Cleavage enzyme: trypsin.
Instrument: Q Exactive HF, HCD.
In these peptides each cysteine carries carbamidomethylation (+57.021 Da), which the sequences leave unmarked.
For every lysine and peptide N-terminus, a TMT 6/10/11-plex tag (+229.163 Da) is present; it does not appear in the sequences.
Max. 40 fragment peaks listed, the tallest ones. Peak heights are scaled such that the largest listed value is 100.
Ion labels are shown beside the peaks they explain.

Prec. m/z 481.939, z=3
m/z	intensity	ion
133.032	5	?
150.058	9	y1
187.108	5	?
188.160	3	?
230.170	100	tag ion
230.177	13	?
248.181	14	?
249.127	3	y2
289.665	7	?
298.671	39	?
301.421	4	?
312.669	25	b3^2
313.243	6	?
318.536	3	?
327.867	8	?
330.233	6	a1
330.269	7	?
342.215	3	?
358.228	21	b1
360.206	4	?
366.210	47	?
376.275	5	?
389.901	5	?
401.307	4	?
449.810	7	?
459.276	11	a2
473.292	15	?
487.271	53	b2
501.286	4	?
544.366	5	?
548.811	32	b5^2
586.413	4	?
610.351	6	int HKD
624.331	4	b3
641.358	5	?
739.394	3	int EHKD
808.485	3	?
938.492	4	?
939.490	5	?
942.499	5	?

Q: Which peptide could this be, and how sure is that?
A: QEHKDVVM
Match probability: 99%

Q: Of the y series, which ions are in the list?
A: y1 and y2.